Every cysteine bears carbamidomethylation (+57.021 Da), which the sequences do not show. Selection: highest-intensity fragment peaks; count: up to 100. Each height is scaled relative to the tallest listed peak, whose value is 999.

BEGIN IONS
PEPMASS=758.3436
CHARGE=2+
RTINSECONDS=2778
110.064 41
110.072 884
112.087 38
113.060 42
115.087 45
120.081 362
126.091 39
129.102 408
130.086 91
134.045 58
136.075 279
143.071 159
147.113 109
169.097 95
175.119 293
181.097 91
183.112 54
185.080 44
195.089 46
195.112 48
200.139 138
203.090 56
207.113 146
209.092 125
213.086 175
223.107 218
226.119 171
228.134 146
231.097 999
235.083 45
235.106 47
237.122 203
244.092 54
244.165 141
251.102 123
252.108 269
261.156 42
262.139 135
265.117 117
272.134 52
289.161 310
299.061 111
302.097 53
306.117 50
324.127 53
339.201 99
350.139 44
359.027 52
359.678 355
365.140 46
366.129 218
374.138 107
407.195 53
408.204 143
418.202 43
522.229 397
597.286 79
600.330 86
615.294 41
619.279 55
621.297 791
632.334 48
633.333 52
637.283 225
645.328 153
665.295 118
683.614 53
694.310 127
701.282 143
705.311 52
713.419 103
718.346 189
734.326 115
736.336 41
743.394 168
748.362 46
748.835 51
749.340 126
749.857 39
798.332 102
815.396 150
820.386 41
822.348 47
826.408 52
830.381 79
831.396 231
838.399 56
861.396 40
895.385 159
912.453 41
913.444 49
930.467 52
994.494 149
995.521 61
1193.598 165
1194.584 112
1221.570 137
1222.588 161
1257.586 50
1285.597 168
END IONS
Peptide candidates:
1. RSYDVPPPPM[+15.9949]EPD: 0.95
Modifications: oxidation on M10; Molecular formula: C66H98N16O23S; Precursor mass error: +1.0 ppm; Bonds covered: 7 of 12; Cleavage: one end was not made by the enzyme
Assignments:
112.09	imm(R-NH3)
134.05	y1
136.08	imm(Y)
213.09	y2-H2O
231.10	y2
359.68	b6 2+
366.13	int. SYD
374.14	int. PM[+15.9949]E
408.20	b7 2+
522.23	b4
621.30	b5
637.28	y6-CH4SO
665.30	int. PPPPM[+15.9949]E
701.28	y6
718.35	b6
749.34	precursor-H2O 2+
798.33	y7
815.40	b7
895.39	y8
912.45	b8
1257.59	a11
1285.60	b11

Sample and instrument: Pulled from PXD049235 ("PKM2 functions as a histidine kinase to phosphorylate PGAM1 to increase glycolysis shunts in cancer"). Biological source: Homo sapiens. The sample: strain: A549; material: cells; extract: PGAM1 immunoprecipitate, in-gel digest. Cleavage enzyme: trypsin. Instrument: Q Exactive HF (fragmentation by HCD).